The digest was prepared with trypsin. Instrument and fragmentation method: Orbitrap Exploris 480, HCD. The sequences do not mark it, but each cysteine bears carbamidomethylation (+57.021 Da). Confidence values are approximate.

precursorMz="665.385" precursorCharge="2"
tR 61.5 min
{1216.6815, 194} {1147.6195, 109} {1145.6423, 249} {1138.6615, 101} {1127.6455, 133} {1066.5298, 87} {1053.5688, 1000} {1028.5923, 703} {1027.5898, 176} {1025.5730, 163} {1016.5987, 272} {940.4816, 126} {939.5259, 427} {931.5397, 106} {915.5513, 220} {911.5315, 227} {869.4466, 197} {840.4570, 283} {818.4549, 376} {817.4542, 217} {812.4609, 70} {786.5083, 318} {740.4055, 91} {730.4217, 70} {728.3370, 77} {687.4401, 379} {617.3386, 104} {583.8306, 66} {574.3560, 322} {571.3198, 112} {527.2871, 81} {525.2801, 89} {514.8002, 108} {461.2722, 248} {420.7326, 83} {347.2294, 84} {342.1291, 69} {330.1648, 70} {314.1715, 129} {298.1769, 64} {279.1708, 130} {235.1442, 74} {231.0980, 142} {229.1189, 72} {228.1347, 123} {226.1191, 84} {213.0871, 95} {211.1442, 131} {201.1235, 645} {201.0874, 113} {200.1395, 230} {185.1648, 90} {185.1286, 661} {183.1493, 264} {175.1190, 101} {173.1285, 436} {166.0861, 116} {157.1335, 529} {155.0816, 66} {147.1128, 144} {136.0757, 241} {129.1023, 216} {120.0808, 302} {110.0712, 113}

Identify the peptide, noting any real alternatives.
IAETEVIINSIK (prob. 99%)

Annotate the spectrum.
mz,ion
147.1128,y1
347.2294,y3
461.2722,y4
574.3560,y5
687.4401,y6
786.5083,y7
915.5513,y8
1016.5987,y9
1145.6423,y10
1216.6815,y11
185.1286,b2
314.1715,b3
129.1023,y1-H2O
157.1335,a2
330.1648,int. TEV

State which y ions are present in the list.
y1, y3, y4, y5, y6, y7, y8, y9, y10 and y11.

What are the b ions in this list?
b2 and b3.

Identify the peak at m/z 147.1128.
The identity of the m/z 147.1128 peak is y1: the last residue (K), charge 1+.

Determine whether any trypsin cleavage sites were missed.
The peptide contains none.